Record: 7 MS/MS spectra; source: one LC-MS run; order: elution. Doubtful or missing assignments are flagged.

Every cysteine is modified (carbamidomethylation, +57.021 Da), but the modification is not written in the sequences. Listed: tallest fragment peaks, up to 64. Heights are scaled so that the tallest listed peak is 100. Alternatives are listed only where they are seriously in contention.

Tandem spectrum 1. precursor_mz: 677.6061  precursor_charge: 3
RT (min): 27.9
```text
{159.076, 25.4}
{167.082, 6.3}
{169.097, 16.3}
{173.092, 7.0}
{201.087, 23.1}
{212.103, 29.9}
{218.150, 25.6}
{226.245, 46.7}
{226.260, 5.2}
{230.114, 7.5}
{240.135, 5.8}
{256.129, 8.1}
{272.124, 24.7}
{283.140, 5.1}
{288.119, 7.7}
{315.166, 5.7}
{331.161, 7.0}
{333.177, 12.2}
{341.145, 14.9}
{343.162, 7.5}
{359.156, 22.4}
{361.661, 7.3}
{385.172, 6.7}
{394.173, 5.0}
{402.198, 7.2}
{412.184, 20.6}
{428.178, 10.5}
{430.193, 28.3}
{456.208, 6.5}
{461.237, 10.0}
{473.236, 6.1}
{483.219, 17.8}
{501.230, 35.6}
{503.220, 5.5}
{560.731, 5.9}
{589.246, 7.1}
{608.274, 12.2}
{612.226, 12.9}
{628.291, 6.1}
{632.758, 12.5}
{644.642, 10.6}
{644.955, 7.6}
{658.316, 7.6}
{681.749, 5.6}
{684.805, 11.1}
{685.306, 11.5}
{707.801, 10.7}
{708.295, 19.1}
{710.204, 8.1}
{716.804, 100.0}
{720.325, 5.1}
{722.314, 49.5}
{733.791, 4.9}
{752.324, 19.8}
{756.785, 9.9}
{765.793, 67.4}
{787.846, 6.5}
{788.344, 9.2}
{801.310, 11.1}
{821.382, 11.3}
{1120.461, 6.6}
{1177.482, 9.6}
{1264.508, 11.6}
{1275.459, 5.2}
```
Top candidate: ASAEAAPASGDS(ph)DVNM(ox)QDAK, probability 0.99
Formula: C76H124N23O38PS
Precursor mass error: +1.4 ppm
Intensity explained: 81%
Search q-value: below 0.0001
Ion assignments: 218.15 -> y2 | 333.18 -> y3 | 461.24 -> y4 | 608.27 -> y5 | 722.31 -> y6 | 361.66 -> y6²⁺ | 821.38 -> y7 | 1275.46 -> y11 | 681.75 -> y12²⁺ | 765.79 -> y14²⁺ | 801.31 -> y15²⁺ | 159.08 -> b2 | 230.11 -> b3 | 359.16 -> b4 | 430.19 -> b5 | 501.23 -> b6 | 315.17 -> y3-H2O | 658.32 -> y6-CH4SO | 503.22 -> y9-H3PO4²⁺ | 1120.46 -> y10-H3PO4 | 560.73 -> y10-H3PO4²⁺ | 1177.48 -> y11-H3PO4 | 589.25 -> y11-H3PO4²⁺ | 1264.51 -> y12-H3PO4 | 632.76 -> y12-H3PO4²⁺ | 716.80 -> y14-H3PO4²⁺ | 733.79 -> y14-CH4SO²⁺ | 756.79 -> y14-H2O²⁺ | 752.32 -> y15-H3PO4²⁺ | 787.85 -> y16-H3PO4²⁺ | 212.10 -> b3-H2O | 341.15 -> b4-H2O | 412.18 -> b5-H2O | 483.22 -> b6-H2O | 331.16 -> a4 | 402.20 -> a5 | 473.24 -> a6 | 169.10 -> internal AP | 173.09 -> internal AE-CO | 201.09 -> internal AE | 240.14 -> internal AAP | 256.13 -> internal PAS | 272.12 -> internal AEA | 288.12 -> internal SAE | 343.16 -> internal AEAA | 428.18 -> internal PASGD | 788.34 -> y16-H3PO4²⁺ M+1

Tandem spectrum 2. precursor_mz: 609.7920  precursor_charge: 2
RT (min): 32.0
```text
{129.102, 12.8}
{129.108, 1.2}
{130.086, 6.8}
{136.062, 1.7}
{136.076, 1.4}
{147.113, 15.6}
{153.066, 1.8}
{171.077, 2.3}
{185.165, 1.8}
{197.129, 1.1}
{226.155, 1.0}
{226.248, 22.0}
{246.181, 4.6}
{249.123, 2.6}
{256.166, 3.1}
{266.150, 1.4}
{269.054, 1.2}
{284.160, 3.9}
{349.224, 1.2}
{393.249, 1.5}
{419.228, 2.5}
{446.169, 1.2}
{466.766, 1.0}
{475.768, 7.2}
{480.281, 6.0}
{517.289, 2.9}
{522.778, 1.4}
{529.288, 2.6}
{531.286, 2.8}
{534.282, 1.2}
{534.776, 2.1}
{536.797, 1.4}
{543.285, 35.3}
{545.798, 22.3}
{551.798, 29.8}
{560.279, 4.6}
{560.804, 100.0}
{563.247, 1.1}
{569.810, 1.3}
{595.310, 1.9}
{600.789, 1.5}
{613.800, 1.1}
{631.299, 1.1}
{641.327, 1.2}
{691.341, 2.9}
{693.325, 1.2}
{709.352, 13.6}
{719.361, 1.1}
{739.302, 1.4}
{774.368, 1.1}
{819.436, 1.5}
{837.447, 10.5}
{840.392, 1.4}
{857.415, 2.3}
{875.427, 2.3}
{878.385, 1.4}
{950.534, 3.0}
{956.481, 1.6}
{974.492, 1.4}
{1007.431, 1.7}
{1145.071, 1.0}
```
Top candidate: ST(ph)LKNDSFVK, probability 0.90; alternatively S(ph)TLKNDSFVK, probability 0.10
Same sequence; the site is what is uncertain.
Formula: C50H84N13O20P
Precursor mass error: +0.1 ppm
Intensity explained: 56%
Ion assignments under the best match: 147.11 -> y1 | 246.18 -> y2 | 393.25 -> y3 | 480.28 -> y4 | 595.31 -> y5 | 709.35 -> y6 | 837.45 -> y7 | 419.23 -> y7²⁺ | 950.53 -> y8 | 475.77 -> y8²⁺ | 269.05 -> b2 | 739.30 -> b6 | 129.10 -> y1-H2O | 130.09 -> y1-NH3 | 691.34 -> y6-H2O | 819.44 -> y7-H2O | 466.77 -> y8-H2O²⁺ | 517.29 -> y9-H3PO4²⁺ | 171.08 -> b2-H3PO4 | 284.16 -> b3-H3PO4 | 641.33 -> b6-H3PO4 | 875.43 -> b8-H3PO4 | 974.49 -> b9-H3PO4 | 560.80 -> prec-H3PO4²⁺ | 600.79 -> prec-H2O²⁺

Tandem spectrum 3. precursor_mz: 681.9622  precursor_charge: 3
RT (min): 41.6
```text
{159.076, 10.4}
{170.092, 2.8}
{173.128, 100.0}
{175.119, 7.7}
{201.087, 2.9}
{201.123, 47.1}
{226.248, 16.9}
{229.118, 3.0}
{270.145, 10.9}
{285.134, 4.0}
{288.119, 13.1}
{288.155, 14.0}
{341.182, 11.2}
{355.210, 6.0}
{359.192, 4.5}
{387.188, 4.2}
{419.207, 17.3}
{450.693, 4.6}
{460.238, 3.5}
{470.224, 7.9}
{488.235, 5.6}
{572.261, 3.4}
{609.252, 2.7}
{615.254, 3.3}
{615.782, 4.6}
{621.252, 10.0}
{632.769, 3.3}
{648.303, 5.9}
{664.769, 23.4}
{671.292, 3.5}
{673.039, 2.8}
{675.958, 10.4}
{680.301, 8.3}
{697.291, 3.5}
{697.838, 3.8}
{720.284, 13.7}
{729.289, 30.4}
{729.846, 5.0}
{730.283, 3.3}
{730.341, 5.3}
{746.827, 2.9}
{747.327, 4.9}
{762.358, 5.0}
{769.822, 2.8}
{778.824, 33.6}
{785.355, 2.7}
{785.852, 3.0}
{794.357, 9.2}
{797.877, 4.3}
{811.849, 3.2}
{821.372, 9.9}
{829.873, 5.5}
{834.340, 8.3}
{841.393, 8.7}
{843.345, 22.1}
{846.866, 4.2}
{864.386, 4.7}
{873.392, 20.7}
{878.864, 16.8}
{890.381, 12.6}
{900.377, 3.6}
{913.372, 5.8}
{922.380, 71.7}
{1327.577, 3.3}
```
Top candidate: SLSAEVESPEDGSRT(ph)PM(ox)R, probability 0.70; alternatively SLSAEVESPEDGS(ph)RTPM(ox)R, probability 0.25
Same sequence; the site is what is uncertain.
Ion assignments under the best match: 175.12 -> y1 | 419.21 -> y3 | 900.38 -> y7 | 450.69 -> y7²⁺ | 621.25 -> y10²⁺ | 664.77 -> y11²⁺ | 729.29 -> y12²⁺ | 778.82 -> y13²⁺ | 878.86 -> y15²⁺ | 922.38 -> y16²⁺ | 615.25 -> y16³⁺ | 201.12 -> b2 | 288.16 -> b3 | 359.19 -> b4 | 488.24 -> b5 | 355.21 -> y3-CH4SO | 572.26 -> y10-H3PO4²⁺ | 615.78 -> y11-H3PO4²⁺ | 632.77 -> y11-CH4SO²⁺ | 680.30 -> y12-H3PO4²⁺ | 697.29 -> y12-CH4SO²⁺ | 720.28 -> y12-H2O²⁺ | 746.83 -> y13-CH4SO²⁺ | 769.82 -> y13-H2O²⁺ | 794.36 -> y14-H3PO4²⁺ | 834.34 -> y14-H2O²⁺ | 829.87 -> y15-H3PO4²⁺ | 846.87 -> y15-CH4SO²⁺ | 873.39 -> y16-H3PO4²⁺ | 890.38 -> y16-CH4SO²⁺ | 913.37 -> y16-H2O²⁺ | 270.15 -> b3-H2O | 341.18 -> b4-H2O | 470.22 -> b5-H2O | 173.13 -> a2 | 460.24 -> a5 | 675.96 -> prec-H2O³⁺ | 159.08 -> internal SA | 201.09 -> internal AE | 229.12 -> internal EV | 288.12 -> internal SAE | 387.19 -> internal SAEV | 747.33 -> y13-CH4SO²⁺ M+1

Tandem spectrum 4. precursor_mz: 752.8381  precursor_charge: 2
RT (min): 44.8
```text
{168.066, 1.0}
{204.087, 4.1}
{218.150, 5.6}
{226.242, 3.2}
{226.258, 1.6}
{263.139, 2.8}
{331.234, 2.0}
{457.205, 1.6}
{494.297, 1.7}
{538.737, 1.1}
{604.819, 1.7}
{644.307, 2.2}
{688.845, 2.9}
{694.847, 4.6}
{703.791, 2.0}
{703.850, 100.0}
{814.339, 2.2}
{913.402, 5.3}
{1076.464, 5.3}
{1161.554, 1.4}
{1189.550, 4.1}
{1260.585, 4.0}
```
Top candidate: (ac)-S(ph)SSREENVYLAK, probability 0.55; alternatively (ac)-SS(ph)SREENVYLAK, probability 0.35
Same sequence; the site is what is uncertain.
Ion assignments under the best match: 218.15 -> y2 | 331.23 -> y3 | 494.30 -> y4 | 604.82 -> y10²⁺ | 814.34 -> b7-H3PO4 | 913.40 -> b8-H3PO4 | 457.21 -> b8-H3PO4²⁺ | 1076.46 -> b9-H3PO4 | 538.74 -> b9-H3PO4²⁺ | 1189.55 -> b10-H3PO4 | 1260.59 -> b11-H3PO4 | 703.85 -> prec-H3PO4²⁺ | 263.14 -> internal VY

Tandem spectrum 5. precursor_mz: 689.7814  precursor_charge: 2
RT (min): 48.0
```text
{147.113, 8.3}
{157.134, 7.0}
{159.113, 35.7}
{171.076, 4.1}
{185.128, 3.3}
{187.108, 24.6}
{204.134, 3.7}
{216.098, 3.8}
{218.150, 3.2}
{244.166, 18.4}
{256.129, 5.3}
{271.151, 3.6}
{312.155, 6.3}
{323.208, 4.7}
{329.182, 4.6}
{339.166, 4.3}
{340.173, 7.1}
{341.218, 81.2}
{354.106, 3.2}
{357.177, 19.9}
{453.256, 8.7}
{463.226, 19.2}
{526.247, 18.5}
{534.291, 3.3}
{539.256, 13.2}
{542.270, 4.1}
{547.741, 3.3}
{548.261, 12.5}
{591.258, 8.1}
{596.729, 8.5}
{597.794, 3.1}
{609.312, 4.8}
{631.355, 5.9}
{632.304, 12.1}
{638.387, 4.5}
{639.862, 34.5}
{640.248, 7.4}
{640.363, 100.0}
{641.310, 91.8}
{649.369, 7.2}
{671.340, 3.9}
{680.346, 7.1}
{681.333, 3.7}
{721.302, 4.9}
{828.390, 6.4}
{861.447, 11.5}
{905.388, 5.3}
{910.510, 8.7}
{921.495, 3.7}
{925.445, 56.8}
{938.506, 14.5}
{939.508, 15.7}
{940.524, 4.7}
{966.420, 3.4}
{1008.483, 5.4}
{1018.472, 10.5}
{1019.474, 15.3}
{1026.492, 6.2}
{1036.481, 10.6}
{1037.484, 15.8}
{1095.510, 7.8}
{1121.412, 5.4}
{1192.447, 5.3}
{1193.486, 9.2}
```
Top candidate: SVAGGFM(ox)S(ph)PNMGK, probability 0.55; alternatively SVAGGFMS(ph)PNM(ox)GK, probability 0.35
Same sequence; the site is what is uncertain.
Ion assignments under the best match: 147.11 -> y1 | 204.13 -> y2 | 1121.41 -> y10 | 1192.45 -> y11 | 596.73 -> y11²⁺ | 187.11 -> b2 | 966.42 -> y9-H3PO4 | 547.74 -> y11-H3PO4²⁺ | 159.11 -> a2

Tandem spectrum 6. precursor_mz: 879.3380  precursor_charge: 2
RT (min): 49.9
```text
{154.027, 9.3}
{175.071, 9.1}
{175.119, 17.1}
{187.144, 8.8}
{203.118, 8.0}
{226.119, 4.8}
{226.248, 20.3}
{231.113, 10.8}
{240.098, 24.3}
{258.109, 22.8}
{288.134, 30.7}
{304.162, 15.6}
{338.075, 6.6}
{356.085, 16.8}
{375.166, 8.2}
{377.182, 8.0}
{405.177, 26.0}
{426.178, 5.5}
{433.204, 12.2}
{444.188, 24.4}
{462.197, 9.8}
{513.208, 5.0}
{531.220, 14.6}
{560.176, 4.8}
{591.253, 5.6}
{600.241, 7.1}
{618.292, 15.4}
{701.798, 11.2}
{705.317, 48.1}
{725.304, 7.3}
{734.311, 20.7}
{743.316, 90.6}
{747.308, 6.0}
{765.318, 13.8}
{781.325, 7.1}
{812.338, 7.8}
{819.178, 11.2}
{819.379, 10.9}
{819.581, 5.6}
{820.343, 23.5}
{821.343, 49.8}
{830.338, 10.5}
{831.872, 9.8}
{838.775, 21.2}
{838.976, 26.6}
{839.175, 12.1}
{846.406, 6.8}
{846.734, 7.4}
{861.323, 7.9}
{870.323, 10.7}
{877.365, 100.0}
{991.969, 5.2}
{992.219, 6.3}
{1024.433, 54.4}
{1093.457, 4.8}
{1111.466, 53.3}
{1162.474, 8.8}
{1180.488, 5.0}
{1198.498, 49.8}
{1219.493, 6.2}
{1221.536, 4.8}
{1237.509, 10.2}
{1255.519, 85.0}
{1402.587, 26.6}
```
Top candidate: SST(ph)FGSSFGDSGQEER, probability 0.75; alternatively SS(ph)TFGSSFGDSGQEER, probability 0.20; alternatively S(ph)STFGSSFGDSGQEER, probability 0.05
Same sequence; the site is what is uncertain.
Ion assignments under the best match: 175.12 -> y1 | 304.16 -> y2 | 433.20 -> y3 | 705.32 -> y6 | 820.34 -> y7 | 877.37 -> y8 | 1024.43 -> y9 | 1111.47 -> y10 | 1198.50 -> y11 | 1255.52 -> y12 | 1402.59 -> y13 | 701.80 -> y13²⁺ | 175.07 -> b2 | 356.09 -> b3 | 560.18 -> b5 | 1093.46 -> y10-H2O | 1180.49 -> y11-H2O | 1237.51 -> y12-H2O | 743.32 -> y14-H3PO4²⁺ | 258.11 -> b3-H3PO4 | 338.08 -> b3-H2O | 405.18 -> b4-H3PO4 | 462.20 -> b5-H3PO4 | 870.32 -> prec-H2O²⁺

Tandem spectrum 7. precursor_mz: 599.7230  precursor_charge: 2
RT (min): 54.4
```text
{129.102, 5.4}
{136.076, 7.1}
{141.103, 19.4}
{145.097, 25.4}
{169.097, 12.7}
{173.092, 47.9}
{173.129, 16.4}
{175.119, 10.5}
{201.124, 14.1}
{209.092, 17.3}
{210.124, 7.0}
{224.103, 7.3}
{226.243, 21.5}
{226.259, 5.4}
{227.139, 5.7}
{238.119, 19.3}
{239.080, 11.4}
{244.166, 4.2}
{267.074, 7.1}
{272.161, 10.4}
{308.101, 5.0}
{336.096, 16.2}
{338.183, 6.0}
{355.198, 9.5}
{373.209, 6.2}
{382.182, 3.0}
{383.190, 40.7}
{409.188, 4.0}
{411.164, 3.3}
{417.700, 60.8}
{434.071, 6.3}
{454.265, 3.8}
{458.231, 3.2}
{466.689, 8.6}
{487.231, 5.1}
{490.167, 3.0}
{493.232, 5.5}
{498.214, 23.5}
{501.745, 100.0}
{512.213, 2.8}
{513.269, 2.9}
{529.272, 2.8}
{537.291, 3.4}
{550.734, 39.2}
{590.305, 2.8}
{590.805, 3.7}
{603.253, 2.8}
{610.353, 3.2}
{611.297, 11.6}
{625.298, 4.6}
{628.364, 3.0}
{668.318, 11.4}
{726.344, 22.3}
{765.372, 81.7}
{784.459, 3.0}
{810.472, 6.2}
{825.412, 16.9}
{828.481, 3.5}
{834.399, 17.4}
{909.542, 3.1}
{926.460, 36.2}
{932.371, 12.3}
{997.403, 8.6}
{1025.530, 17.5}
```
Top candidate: S(ph)VS(ph)PGLCYR, probability 0.99
Formula: C44H73N13O20P2S
Precursor mass error: +2.0 ppm
Intensity explained: 43%
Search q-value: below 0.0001
Ion assignments: 175.12 -> y1 | 338.18 -> y2 | 498.21 -> y3 | 611.30 -> y4 | 668.32 -> y5 | 765.37 -> y6 | 383.19 -> y6²⁺ | 932.37 -> y7 | 466.69 -> y7²⁺ | 267.07 -> b2 | 434.07 -> b3 | 834.40 -> y7-H3PO4 | 417.70 -> y7-H3PO4²⁺ | 169.10 -> b2-H3PO4 | 336.10 -> b3-H3PO4 | 490.17 -> b5-H3PO4 | 603.25 -> b6-H3PO4 | 239.08 -> a2 | 550.73 -> prec-H3PO4²⁺ | 136.08 -> Imm-Y

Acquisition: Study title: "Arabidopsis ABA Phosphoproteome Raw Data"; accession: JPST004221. The biological material was derived from Arabidopsis thaliana. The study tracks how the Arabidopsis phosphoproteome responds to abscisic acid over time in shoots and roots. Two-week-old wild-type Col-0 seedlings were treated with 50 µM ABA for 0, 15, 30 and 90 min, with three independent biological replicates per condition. Cleaved with trypsin. The peptide ions were fragmented by HCD; the mass spectrometer was Q Exactive.